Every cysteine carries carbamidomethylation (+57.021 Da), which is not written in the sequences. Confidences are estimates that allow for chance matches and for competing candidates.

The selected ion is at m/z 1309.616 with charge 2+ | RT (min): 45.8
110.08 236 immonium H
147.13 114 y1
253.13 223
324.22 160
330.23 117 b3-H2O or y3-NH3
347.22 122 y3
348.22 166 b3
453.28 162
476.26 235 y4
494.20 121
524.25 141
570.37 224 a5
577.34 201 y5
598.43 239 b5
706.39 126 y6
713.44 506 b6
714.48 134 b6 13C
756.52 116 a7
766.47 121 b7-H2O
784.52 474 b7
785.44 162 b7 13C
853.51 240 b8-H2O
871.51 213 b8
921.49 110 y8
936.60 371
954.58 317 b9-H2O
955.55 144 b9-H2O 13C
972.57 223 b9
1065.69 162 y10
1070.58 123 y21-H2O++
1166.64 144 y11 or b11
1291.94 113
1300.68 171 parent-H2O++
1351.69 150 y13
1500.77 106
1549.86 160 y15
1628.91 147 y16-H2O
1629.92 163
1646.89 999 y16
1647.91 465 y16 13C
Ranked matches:
#1 FLSLHDASTPPTGQTGSSQETEAEK | firm
Formula: C110H172N30O44; Calculated mass: 2617.2144 Da; Share of listed intensity explained: 82%; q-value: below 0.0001; Protein: DnaJ domain-containing protein (TGME49_232050, A0A125YZM0); Residues: 721-745; Taxon: Toxoplasma gondii; Measured neutral mass: 2617.217 Da; Order taken from the database: F1-S3, L4-H5, P11-T12, G13-T15, G16-S17, S18-Q19, A23-E24

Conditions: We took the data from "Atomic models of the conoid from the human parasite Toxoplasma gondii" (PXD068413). The analysed material came from Toxoplasma gondii. Isolated conoid preparation run on 12% Bis-Tris SDS-PAGE, lanes cut into three sections and pooled, in-gel trypsin digestion; 2 h gradient on C18 CSH nanocolumn, Orbitrap Eclipse OT-IT-HCD. The proteins were cleaved with trypsin. The mass spectrometer used for acquisition was Orbitrap Eclipse. Expect fragment mass errors of up to 0.5 m/z.